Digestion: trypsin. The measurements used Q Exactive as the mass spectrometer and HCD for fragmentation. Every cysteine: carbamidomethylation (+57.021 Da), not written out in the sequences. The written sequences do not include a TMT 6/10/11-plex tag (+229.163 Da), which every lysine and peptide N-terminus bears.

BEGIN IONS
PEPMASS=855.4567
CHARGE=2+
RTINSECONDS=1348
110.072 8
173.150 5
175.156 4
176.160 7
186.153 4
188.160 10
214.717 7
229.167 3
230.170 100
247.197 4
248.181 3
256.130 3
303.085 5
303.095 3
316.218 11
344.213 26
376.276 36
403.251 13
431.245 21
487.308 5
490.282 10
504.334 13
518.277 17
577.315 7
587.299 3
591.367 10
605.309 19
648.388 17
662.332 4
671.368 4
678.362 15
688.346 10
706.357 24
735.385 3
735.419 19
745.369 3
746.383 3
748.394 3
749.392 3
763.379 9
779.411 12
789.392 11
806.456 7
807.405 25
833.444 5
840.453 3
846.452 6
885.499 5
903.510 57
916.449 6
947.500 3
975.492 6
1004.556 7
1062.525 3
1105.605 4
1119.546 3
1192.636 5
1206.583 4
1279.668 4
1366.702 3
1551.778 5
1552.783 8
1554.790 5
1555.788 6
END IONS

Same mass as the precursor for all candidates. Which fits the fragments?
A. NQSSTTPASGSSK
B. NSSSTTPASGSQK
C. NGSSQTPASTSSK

The answer is B. The b and y ions that match come to 3 for A, 22 for B and 3 for C.

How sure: 99%
Assigned peaks:
m/z 376.276: y1
m/z 504.334: y2
m/z 591.367: y3
m/z 648.388: y4
m/z 735.419: y5
m/z 806.456: y6
m/z 903.510: y7
m/z 1004.556: y8
m/z 1105.605: y9
m/z 1192.636: y10
m/z 1279.668: y11
m/z 1366.702: y12
m/z 344.213: b1
m/z 431.245: b2
m/z 518.277: b3
m/z 605.309: b4
m/z 706.357: b5
m/z 807.405: b6
m/z 975.492: b8
m/z 1062.525: b9
m/z 1119.546: b10
m/z 1206.583: b11
m/z 487.308: y2-NH3
m/z 885.499: y7-H2O
m/z 587.299: b4-H2O
m/z 688.346: b5-H2O
m/z 789.392: b6-H2O
m/z 316.218: a1
m/z 403.251: a2
m/z 490.282: a3
m/z 577.315: a4
m/z 678.362: a5
m/z 779.411: a6
m/z 947.500: a8
m/z 846.452: p-H2O++
m/z 256.130: internal-PAS
m/z 230.170: intact tag